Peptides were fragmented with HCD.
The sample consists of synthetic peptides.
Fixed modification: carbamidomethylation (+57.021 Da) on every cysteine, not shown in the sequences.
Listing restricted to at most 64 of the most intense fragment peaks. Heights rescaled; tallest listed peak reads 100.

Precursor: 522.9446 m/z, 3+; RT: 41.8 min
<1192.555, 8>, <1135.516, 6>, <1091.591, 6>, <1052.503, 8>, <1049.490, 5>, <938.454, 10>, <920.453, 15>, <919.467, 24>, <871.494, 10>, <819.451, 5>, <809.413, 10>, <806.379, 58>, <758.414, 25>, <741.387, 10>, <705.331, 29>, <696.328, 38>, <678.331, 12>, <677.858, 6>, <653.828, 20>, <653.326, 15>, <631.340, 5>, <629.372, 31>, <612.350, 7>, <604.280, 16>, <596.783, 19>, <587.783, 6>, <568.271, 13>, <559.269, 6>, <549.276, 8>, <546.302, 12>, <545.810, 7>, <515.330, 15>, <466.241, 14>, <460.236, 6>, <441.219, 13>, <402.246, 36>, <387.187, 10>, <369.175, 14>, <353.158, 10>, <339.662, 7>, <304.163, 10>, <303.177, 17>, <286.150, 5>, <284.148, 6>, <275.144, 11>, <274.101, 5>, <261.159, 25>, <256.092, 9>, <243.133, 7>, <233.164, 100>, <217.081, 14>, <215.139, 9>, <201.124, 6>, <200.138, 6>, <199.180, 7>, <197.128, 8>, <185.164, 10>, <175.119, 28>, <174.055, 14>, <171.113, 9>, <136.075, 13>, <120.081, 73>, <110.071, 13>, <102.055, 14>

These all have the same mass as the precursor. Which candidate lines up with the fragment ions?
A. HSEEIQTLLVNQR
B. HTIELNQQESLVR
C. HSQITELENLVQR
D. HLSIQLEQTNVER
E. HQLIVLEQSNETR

(C)

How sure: 99%
Peaks accounted for: y1 (175.119); y2 (303.177); y3 (402.246); y4 (515.330); y5 (629.372); y6 (758.414); y7 (871.494); b3 (353.158); b4 (466.241); b5(2+) (284.148); b6 (696.328); b7 (809.413); b8 (938.454); b9 (1052.503); y2-NH3 (286.150); y5-NH3 (612.350); y6-NH3 (741.387); b5-H2O (549.276); b5-H2O(2+) (275.144); b6-H2O(2+) (339.662); b8-H2O (920.453); Imm-E (102.055); Imm-H (110.071)